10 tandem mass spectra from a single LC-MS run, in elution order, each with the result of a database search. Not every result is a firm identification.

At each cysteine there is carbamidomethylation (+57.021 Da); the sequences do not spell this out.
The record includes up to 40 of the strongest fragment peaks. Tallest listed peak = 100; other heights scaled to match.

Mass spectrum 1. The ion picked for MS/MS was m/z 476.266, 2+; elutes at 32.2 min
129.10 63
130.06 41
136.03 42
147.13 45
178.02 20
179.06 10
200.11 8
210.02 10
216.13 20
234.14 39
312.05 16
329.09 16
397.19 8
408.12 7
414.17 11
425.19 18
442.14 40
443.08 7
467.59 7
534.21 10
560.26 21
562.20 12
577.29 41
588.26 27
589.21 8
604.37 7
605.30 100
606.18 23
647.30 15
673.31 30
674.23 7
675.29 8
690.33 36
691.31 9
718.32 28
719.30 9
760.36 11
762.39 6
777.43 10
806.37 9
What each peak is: 129.10 [y1-H2O]; 136.03 [Imm-Y]; 147.13 [y1]; 200.11 [b1]; 216.13 [y2-H2O]; 234.14 [y2]; 312.05 [b2-NH3]; 329.09 [b2]; 414.17 [a3]; 425.19 [b3-NH3]; 442.14 [b3]; 443.08 [b3 M+1]; 588.26 [b4-NH3]; 589.21 [b4-NH3 M+1]; 605.30 [b4]; 606.18 [b4 M+1]; 718.32 [b5]; 719.30 [b5 M+1]; 777.43 [a6]
Peptide matches:
#1 [+43.0058]-RELYLSK (prob. 85%)
Modified residues: carbamylation on the N-terminus
Calculated mass: 950.5185 Da
Cleavages seen: 6 of 6
Measured neutral mass: 950.517 Da

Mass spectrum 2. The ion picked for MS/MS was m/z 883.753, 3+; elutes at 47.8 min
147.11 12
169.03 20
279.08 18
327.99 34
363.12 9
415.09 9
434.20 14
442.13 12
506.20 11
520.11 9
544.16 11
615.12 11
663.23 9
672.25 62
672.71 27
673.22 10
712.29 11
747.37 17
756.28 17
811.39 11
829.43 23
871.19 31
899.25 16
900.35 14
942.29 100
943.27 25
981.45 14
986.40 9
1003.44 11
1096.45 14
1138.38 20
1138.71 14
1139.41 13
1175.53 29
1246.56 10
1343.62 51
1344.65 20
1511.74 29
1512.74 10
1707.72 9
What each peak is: 147.11 [y1]; 327.99 [b2]; 363.12 [y3]; 434.20 [y4]; 520.11 [b9++]; 672.25 [y13++]; 747.37 [y7]; 756.28 [b6]; 871.19 [b7]; 942.29 [b8]; 943.27 [b8 M+1]; 986.40 [y9-NH3]; 1003.44 [y9]; 1138.38 [b10]; 1175.53 [y11]; 1246.56 [y12]; 1343.62 [y13]; 1344.65 [y13 M+1]; 1511.74 [y15]; 1512.74 [y15 M+1]; 1707.72 [y17]
Peptide matches:
#1 [+43.0058]-FHPDTDDAPVPAPAGDQKDVVASEK (prob. 85%)
Modified residues: carbamylation on the N-terminus
Calculated mass: 2648.2354 Da
Cleavages seen: 14 of 24
Measured neutral mass: 2648.237 Da

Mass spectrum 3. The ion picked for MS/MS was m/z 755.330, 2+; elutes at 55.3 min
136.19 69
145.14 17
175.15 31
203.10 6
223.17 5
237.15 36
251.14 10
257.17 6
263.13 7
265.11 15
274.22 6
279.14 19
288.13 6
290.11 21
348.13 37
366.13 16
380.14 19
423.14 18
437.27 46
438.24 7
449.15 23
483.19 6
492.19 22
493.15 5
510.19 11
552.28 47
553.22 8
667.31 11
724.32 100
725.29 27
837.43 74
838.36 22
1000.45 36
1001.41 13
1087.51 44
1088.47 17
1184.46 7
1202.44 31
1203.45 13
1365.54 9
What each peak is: 136.19 [Imm-Y]; 145.14 [b1]; 175.15 [y1]; 257.17 [y2-NH3]; 274.22 [y2]; 290.11 [b2-H2O]; 423.14 [b3]; 437.27 [y3]; 438.24 [y3 M+1]; 492.19 [b4-H2O]; 510.19 [b4]; 552.28 [y4]; 553.22 [y4 M+1]; 667.31 [y5]; 724.32 [y6]; 725.29 [y6 M+1]; 837.43 [y7]; 838.36 [y7 M+1]; 1000.45 [y8]; 1001.41 [y8 M+1]; 1087.51 [y9]; 1088.47 [y9 M+1]; 1184.46 [y10-H2O]; 1202.44 [y10]; 1203.45 [y10 M+1]; 1365.54 [y11]
Peptide matches:
#1 [+43.0058]-TYDSYLGDDYVR (prob. 90%)
Modified residues: carbamylation on the N-terminus
Calculated mass: 1508.6420 Da
Cleavages seen: 11 of 11
Measured neutral mass: 1508.645 Da

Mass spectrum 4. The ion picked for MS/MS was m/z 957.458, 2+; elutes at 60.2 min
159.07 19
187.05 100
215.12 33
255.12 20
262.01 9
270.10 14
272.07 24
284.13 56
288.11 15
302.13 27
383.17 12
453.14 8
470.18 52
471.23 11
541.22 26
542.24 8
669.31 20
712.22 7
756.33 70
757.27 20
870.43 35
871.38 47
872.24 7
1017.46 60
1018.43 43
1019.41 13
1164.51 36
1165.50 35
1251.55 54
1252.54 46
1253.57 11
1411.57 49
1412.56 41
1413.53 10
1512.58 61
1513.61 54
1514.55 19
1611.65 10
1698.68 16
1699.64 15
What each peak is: 187.05 [a2]; 215.12 [b2]; 255.12 [y2-NH3]; 272.07 [y2]; 284.13 [b3-H2O]; 302.13 [b3]; 383.17 [b4-H2O]; 453.14 [y4-NH3]; 470.18 [y4]; 471.23 [y4 M+1]; 541.22 [y5]; 542.24 [y5 M+1]; 669.31 [y6]; 756.33 [y7]; 757.27 [y7 M+1]; 871.38 [y8]; 872.24 [y8 M+1]; 1018.43 [y9]; 1019.41 [y9 M+1]; 1165.50 [y10]; 1252.54 [y11]; 1253.57 [y11 M+1]; 1412.56 [y12]; 1413.53 [y12 M+1]; 1513.61 [y13]; 1514.55 [y13 M+1]
Peptide matches:
#1 TISVTCSFFN[+0.9840]SQAPTPR (prob. 95%)
Modified residues: deamidation on N10
Calculated mass: 1912.8989 Da
Cleavages seen: 13 of 16
Measured neutral mass: 1912.901 Da

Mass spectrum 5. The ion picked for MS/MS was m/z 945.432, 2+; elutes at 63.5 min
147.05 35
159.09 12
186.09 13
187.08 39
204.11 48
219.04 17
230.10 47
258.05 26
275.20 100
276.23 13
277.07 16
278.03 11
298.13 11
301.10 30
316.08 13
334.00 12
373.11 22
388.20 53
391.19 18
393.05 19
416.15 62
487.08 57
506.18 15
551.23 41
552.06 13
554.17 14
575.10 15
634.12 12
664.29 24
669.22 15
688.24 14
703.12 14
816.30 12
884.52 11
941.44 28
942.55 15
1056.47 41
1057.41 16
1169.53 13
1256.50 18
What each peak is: 147.05 [y1]; 186.09 [y2-H2O]; 187.08 [y2-NH3]; 204.11 [y2]; 230.10 [b2]; 258.05 [y3-NH3]; 275.20 [y3]; 301.10 [b3]; 388.20 [y4]; 416.15 [b4]; 487.08 [b5]; 551.23 [y5]; 552.06 [y5 M+1]; 634.12 [b6]; 664.29 [y6]; 703.12 [b7-H2O]; 816.30 [b8-H2O]; 884.52 [y8]; 941.44 [y9]; 942.55 [y9 M+1]; 1056.47 [y10]; 1057.41 [y10 M+1]; 1169.53 [y11]; 1256.50 [y12]
Peptide matches:
#1 [+43.0058]-GEADAM[+15.9949]SLDGGYLYIAGK (prob. 85%)
Modified residues: carbamylation on the N-terminus and oxidation on M6
Calculated mass: 1888.8513 Da
Cleavages seen: 15 of 17
Measured neutral mass: 1888.849 Da

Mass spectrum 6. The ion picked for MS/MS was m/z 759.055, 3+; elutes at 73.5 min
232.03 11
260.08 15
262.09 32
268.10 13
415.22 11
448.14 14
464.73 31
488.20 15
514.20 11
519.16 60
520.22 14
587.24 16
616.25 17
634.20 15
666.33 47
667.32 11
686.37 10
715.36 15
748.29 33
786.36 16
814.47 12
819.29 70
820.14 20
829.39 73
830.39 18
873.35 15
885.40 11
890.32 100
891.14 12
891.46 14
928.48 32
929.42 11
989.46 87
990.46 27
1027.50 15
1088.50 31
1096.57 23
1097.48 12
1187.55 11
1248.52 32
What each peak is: 260.08 [y5++]; 262.09 [y2]; 415.22 [b8++]; 448.14 [y4]; 464.73 [b9++]; 514.20 [b10++]; 519.16 [y5]; 520.22 [y5 M+1]; 634.20 [y6]; 666.33 [b7]; 667.32 [b7 M+1]; 748.29 [y7]; 819.29 [y8]; 820.14 [y8 M+1]; 829.39 [b8]; 830.39 [b8 M+1]; 873.35 [y9-NH3]; 890.32 [y9]; 891.14 [y9 M+1]; 928.48 [b9]; 929.42 [b9 M+1]; 989.46 [y10]; 990.46 [y10 M+1]; 1027.50 [b10]; 1088.50 [y11]; 1187.55 [b11]; 1248.52 [y12]
Peptide matches:
#1 [+43.0058]-GLKPGVAYVVCVVAANDAGESR (prob. 75%)
Measured neutral mass: 2274.143 Da

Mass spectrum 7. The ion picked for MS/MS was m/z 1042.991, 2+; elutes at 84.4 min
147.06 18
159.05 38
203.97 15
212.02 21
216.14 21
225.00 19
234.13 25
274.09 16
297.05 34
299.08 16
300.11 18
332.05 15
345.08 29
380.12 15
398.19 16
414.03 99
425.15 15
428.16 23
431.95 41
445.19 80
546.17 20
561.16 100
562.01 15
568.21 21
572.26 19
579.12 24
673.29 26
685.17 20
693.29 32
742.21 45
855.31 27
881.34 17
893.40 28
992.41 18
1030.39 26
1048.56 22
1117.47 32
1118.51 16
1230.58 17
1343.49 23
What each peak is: 147.06 [y1]; 159.05 [Imm-W]; 216.14 [y2-H2O]; 234.13 [y2]; 345.08 [b2]; 414.03 [b3-H2O]; 428.16 [y4-NH3]; 431.95 [b3]; 445.19 [y4]; 546.17 [y5]; 561.16 [b4-H2O]; 562.01 [b4-H2O M+1]; 579.12 [b4]; 693.29 [y6]; 742.21 [b5]; 855.31 [b6]; 893.40 [y8]; 1030.39 [y9]; 1117.47 [y10]; 1118.51 [y10 M+1]; 1230.58 [y11]; 1343.49 [y12]
Peptide matches:
#1 [+43.0058]-DWSFYLLSHAEFTPNSK (prob. 90%)
Modified residues: carbamylation on the N-terminus
Calculated mass: 2083.9640 Da
Cleavages seen: 13 of 16
Measured neutral mass: 2083.967 Da

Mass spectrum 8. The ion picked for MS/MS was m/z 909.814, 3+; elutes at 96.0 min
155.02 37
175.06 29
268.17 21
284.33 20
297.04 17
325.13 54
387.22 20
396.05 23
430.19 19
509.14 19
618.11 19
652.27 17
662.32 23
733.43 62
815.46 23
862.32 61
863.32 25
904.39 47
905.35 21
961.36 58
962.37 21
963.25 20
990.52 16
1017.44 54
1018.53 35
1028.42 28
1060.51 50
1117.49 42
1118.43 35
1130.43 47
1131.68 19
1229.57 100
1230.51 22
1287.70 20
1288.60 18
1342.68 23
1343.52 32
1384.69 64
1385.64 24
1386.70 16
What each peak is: 175.06 [y1]; 387.22 [y3 or b6++]; 509.14 [b8++]; 662.32 [y5]; 733.43 [y6]; 862.32 [y7]; 863.32 [y7 M+1]; 904.39 [b7]; 905.35 [b7 M+1]; 961.36 [y8]; 962.37 [y8 M+1]; 1017.44 [b8]; 1018.53 [b8 M+1]; 1060.51 [y9]; 1117.49 [y10]; 1118.43 [y10 M+1]; 1130.43 [b9]; 1229.57 [b10]; 1230.51 [b10 M+1]; 1287.70 [y12]; 1288.60 [y12 M+1]; 1342.68 [b11]; 1384.69 [y13]; 1385.64 [y13 M+1]
Peptide matches:
#1 LEETYHMLLVLPGLGVVEAFQPDR with an M+1 precursor (prob. 99%)
Modified residues: none
Calculated mass: 2725.4149 Da
Cleavages seen: 13 of 23
Measured neutral mass: 2726.420 Da (M+1 peak)

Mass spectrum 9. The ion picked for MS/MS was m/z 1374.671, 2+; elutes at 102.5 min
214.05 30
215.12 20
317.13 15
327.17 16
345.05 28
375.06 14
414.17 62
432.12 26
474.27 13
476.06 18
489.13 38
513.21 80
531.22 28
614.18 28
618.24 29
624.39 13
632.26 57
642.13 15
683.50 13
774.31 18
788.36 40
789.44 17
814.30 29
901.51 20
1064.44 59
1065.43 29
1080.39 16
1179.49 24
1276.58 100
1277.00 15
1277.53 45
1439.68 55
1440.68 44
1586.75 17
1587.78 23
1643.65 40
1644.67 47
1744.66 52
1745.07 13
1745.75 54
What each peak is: 214.05 [b2-H2O]; 317.13 [a3]; 327.17 [b3-H2O]; 345.05 [b3]; 414.17 [b4-H2O]; 432.12 [b4]; 489.13 [y3]; 513.21 [b5-H2O]; 531.22 [b5]; 614.18 [b6-H2O]; 618.24 [y4]; 632.26 [b6]; 774.31 [b7-H2O]; 788.36 [y6]; 789.44 [y6 M+1]; 901.51 [y7]; 1064.44 [y8]; 1065.43 [y8 M+1]; 1179.49 [y9]; 1276.58 [y10]; 1439.68 [y11]; 1440.68 [y11 M+1]; 1586.75 [y12]; 1643.65 [y13]; 1644.67 [y13 M+1]; 1744.66 [y14]
Peptide matches:
#1 [+43.0058]-STLSVTCLVTGFYPDYIAVEWQR (prob. 90%)
Modified residues: carbamylation on the N-terminus
Calculated mass: 2747.3265 Da
Cleavages seen: 15 of 22
Measured neutral mass: 2747.327 Da

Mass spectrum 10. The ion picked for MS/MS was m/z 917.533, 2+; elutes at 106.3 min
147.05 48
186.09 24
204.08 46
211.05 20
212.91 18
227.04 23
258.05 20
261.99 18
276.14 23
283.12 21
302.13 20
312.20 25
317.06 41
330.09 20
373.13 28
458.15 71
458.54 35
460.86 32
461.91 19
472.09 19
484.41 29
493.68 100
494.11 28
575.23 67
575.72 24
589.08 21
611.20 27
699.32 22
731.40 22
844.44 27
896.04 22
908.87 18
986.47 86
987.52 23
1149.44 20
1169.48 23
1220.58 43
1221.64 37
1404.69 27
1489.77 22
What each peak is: 147.05 [y1]; 186.09 [y2-H2O]; 204.08 [y2]; 317.06 [y3]; 458.15 [b8++]; 493.68 [b9++]; 575.23 [b10++]; 731.40 [b6]; 844.44 [b7]; 986.47 [b9]; 987.52 [b9 M+1]; 1149.44 [b10]; 1220.58 [b11]; 1221.64 [b11 M+1]; 1404.69 [b13]; 1489.77 [a14]
Peptide matches:
#1 [+43.0058]-RPYTVAIAAYALALLGK (prob. 40%)
Measured neutral mass: 1833.051 Da

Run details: Cleaved with trypsin. Fragmentation = HCD. Fragment tolerance: 0.5 m/z.